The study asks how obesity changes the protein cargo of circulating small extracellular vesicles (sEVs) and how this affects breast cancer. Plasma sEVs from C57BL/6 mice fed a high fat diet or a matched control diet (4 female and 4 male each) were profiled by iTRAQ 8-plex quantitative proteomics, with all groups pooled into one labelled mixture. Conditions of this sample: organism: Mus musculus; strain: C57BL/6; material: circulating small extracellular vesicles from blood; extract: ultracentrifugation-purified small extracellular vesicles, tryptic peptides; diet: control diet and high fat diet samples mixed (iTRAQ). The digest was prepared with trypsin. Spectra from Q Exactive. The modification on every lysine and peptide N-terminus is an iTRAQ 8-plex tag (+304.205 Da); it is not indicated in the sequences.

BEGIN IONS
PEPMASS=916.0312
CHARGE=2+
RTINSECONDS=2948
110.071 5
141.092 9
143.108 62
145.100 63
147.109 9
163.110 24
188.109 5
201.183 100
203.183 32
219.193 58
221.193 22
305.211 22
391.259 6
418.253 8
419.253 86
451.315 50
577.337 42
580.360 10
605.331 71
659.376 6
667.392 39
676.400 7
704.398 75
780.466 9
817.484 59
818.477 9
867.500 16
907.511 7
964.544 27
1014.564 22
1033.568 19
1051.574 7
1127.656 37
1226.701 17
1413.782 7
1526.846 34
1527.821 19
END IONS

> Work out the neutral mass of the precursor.
1830.048 Da, calculated as (m/z − 1.00728) × 2.

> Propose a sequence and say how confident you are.
1. NWVLFSLSEK: 99%

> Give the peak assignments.
y1 451.315 | y2 580.360 | y3 667.392 | y4 780.466 | y5 867.500 | y6 1014.564 | y7 1127.656 | y8 1226.701 | b1 419.253 | b2 605.331 | b3 704.398 | b4 817.484 | b5 964.544 | b6 1051.574 | b6-H2O 1033.568 | a1 391.259 | a2 577.337 | a3 676.400 | prec-NH3^2+ 907.511 | tag ion 305.211

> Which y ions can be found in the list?
y1, y2, y3, y4, y5, y6, y7 and y8.

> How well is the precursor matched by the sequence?
Calculation gives m/z 916.0323, hence an error of -1.2 ppm.

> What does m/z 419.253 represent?
The ion observed at m/z 419.253 is b1. It represents the first residue (N), charge 1+.

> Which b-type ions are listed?
b1, b2, b3, b4, b5 and b6.